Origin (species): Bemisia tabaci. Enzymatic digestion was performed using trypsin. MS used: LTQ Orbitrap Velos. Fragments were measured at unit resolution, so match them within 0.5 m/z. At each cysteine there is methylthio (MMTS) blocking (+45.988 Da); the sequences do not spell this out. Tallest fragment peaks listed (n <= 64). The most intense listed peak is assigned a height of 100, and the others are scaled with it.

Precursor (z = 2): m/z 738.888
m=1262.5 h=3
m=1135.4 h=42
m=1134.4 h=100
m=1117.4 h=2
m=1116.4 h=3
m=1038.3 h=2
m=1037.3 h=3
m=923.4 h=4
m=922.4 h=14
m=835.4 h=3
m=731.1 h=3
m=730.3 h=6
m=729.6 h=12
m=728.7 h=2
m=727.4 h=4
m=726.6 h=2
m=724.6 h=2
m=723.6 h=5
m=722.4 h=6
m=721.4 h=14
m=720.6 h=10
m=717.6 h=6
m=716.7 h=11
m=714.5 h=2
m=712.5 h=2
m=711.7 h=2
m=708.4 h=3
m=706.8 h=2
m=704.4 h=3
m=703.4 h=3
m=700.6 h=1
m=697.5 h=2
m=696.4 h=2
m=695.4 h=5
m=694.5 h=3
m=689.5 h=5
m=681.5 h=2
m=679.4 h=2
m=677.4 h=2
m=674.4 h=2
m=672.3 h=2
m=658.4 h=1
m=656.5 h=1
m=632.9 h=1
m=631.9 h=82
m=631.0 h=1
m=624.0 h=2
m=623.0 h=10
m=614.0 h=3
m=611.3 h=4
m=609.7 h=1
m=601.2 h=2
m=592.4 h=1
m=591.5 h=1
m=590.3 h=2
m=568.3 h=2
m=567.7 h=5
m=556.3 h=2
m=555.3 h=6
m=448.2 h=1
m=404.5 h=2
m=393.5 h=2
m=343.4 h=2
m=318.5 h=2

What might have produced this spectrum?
{"TIKPDSTGSSVQTR": "secure"}

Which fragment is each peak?
* 555.3 = b5
* 556.3 = b5 isotope
* 567.7 = y11 2+
* 590.3 = y5
* 623.0 = y12-H2O 2+
* 631.9 = y12 2+
* 729.6 = precursor-H2O 2+
* 835.4 = y8
* 922.4 = y9
* 923.4 = y9 isotope
* 1037.3 = y10
* 1038.3 = y10 isotope
* 1116.4 = y11-H2O
* 1134.4 = y11
* 1135.4 = y11 isotope
* 1262.5 = y12

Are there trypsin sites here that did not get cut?
No missed cleavages.